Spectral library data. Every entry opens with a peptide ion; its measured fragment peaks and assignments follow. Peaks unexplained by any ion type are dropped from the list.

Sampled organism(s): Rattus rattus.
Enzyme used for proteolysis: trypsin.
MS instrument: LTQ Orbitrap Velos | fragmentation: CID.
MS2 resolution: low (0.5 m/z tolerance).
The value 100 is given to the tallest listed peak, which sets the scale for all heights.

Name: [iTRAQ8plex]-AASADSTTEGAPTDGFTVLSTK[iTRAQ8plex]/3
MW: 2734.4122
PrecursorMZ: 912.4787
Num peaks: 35
376.38 4 b1
447.34 4 b2
451.40 17 y1
516.37 4 b3-H2O
552.30 22 y2
553.39 5 y2 iso1
605.43 4 b4
639.46 43 y3
640.48 9 y3 iso1
720.51 10 b5
735.75 30 y11++
752.59 46 y4
753.63 14 y4 iso1
771.18 5 y12++
807.55 4 b6
819.19 4 b15++
851.66 12 y5
852.69 5 y5 iso1
883.65 5 b16-H2O++
934.29 11 b17-H2O++
952.69 16 y6
953.71 6 y6 iso1
983.80 64 b18-H2O++
1009.53 4 b8
1049.30 23 b19++
1092.80 12 b20++ or y19-H2O++
1138.61 17 b9
1139.62 8 b9 iso1
1156.69 5 y8
1195.57 6 b10
1248.63 5 b11-H2O
1266.61 100 b11
1267.59 45 b11 iso1
1469.81 10 y11
1470.79 8 y11 iso1
Probability: 0.99